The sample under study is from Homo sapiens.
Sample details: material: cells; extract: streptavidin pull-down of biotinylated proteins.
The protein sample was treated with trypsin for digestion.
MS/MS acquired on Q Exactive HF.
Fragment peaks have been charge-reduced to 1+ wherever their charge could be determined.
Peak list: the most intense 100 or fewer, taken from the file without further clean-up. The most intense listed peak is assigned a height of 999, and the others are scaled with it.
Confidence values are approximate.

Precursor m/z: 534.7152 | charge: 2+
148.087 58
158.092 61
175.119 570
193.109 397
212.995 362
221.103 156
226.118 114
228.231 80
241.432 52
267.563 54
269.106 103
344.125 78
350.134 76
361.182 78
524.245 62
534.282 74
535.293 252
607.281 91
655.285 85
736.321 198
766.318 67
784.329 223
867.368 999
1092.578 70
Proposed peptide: HM(ox)EMYADR (99%)
Mods: oxidation on M2; Molecular formula: C43H65N13O15S2; Precursor mass error: -0.6 ppm; Protein: Acetyl-CoA carboxylase 1 (ACACA, Q13085); Protein's organism: Homo sapiens
What each peak is: 158.092 (y1-NH3), 175.119 (y1), 221.103 (b2-CH4SO), 350.134 (int YAD), 361.182 (y3), 524.245 (y4), 655.285 (y5), 766.318 (y6-H2O), 784.329 (y6), 867.368 (y7-CH4SO)